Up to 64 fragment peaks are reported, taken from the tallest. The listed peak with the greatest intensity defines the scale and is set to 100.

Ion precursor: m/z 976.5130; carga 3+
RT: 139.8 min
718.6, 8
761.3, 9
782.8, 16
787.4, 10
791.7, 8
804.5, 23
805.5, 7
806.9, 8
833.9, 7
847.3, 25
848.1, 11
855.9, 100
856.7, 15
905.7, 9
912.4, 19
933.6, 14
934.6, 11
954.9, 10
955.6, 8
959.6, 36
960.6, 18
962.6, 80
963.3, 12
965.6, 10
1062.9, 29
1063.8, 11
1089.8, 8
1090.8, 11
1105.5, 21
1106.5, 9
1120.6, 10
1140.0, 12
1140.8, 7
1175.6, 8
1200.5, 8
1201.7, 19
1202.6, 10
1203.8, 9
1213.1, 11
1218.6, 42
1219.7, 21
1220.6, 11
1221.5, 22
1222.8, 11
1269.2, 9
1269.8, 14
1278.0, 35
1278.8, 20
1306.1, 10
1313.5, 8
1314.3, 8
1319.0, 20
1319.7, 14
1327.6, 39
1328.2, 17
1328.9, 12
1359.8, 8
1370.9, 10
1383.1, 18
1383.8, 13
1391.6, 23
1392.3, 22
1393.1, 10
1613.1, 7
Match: (carb)-VFNREDGDELPPGVNQLVRVYIVQK (confidence 80%) or none of these (confidence 20%)
Observed mass: 2926.517 Da
Peaks accounted for: y7 = 905.7, y11 = 1359.8, y14 = 1613.1, y14(2+) = 806.9, y15(2+) = 855.9, y16(2+) = 912.4, y19(2+) = 1062.9, y20(2+) = 1120.6, y23(2+) = 1319.7, b6 = 804.5, b9 = 1105.5, b10 = 1218.6, b17(2+) = 962.6, b20(2+) = 1140.0, b21(2+) = 1221.5, b22(2+) = 1278.0, b23(2+) = 1327.6, b24(2+) = 1391.6, y21-H2O(2+) = 1175.6, b6-NH3 = 787.4, b10-H2O = 1200.5, b6 iso1 = 805.5, b9 iso1 = 1106.5, b10 iso1 = 1219.7

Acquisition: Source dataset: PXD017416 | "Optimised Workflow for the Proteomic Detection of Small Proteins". Origin (species): Bacillus subtilis subsp. subtilis str. 168. The sample: strain: 168 trp+; material: cells; extract: Lys-C digest; method: LTQ Orbitrap Elite, CID. Fragmented using CID. Fragment tolerance: 0.5 m/z.